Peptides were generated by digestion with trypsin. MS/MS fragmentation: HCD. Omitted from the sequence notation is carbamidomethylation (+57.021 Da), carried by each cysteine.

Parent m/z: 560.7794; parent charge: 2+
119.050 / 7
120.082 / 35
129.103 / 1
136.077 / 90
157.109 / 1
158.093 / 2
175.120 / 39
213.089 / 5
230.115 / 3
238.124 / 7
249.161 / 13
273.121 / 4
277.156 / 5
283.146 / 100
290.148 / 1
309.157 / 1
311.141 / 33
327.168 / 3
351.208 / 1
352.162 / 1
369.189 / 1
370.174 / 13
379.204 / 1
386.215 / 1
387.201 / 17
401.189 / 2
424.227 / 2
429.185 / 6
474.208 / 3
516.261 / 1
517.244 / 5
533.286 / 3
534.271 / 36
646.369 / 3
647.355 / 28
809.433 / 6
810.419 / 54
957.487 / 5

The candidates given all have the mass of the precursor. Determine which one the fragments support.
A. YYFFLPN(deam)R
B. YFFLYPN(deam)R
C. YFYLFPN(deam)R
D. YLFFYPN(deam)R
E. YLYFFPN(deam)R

C - YFYLFPN(deam)R.

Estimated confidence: 99%
Peaks accounted for: immonium F at 120.082 | immonium Y at 136.077 | y1-H2O at 157.109 | y1-NH3 at 158.093 | y1 at 175.120 | internal PN(deam) at 213.089 | internal YL-CO at 249.161 | y2-NH3 at 273.121 | internal YL at 277.156 | a2 at 283.146 | y2 at 290.148 | b2 at 311.141 | y3-H2O at 369.189 | y3-NH3 at 370.174 | y3 at 387.201 | internal FYL at 424.227 | b3 at 474.208 | y4-H2O at 516.261 | y4-NH3 at 517.244 | y4 at 534.271 | y5 at 647.355 | y6 at 810.419 | y7 at 957.487